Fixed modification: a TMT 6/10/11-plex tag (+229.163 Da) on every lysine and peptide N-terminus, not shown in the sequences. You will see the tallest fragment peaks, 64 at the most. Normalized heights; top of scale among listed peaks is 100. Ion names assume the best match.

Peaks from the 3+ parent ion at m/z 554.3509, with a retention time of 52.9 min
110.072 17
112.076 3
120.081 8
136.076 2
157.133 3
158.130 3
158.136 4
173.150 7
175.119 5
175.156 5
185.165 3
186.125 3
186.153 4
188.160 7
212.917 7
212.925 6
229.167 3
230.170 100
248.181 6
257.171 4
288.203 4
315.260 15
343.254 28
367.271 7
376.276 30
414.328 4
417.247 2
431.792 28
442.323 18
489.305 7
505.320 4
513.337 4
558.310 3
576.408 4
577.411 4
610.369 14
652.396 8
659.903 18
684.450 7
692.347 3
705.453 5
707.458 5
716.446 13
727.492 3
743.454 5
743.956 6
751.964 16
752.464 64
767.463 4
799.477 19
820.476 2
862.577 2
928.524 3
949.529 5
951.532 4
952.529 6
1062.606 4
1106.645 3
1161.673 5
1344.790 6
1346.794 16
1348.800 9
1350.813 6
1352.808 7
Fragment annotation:
intact tag 230.170
a1 315.260
b1 343.254
y2++ 367.271
y1 376.276
a2 414.328
y3++ 431.792
b2 442.323
y4++ 489.305
y6++ 610.369
y7++ 659.903
b4 684.450
b5 799.477
y3 862.577
b6 928.524
y5 1106.645
ID: LVLEDEKK
Confidence: confident
Formula: C67[13C]12H136N13[15N]3O21 | Precursor error: -4.3 ppm | Explained intensity: 48% | Bonds covered: 7 of 7 | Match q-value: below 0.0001 | Protein: Ankyrin repeat domain-containing protein 2 (ANKRD2, F6Y1S2) | Measured neutral mass: 1660.031 Da | Stretches of unproven order: none

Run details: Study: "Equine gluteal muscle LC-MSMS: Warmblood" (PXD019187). Derived from Equus caballus. Recorded for this sample: strain: Warmblood; material: gluteus medius muscle; mixed groups: myofibrillar myopathy and control horses in one TMT10 set; extract: RIPA buffer protein extract, tryptic peptides. The peptides result from digestion with trypsin. MS used: Q Exactive HF.